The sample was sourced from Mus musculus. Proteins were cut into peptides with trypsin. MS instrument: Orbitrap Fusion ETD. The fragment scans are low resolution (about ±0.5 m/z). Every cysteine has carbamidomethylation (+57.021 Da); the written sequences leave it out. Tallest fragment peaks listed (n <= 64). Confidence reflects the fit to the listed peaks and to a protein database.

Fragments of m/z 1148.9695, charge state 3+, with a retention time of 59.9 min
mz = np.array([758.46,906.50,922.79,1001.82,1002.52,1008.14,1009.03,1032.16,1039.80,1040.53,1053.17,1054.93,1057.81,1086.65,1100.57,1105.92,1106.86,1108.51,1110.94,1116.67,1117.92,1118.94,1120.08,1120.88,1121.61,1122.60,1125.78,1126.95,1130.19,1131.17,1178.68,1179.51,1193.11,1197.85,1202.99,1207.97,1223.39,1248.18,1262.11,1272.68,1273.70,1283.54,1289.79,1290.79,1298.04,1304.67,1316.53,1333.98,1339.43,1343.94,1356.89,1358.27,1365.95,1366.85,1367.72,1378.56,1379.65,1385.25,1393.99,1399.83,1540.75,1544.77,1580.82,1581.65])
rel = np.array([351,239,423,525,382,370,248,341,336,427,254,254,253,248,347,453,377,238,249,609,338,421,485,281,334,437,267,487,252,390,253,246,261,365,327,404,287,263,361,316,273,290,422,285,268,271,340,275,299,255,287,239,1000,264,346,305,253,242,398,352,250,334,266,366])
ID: no reliable match
Measured neutral mass: 3443.887 Da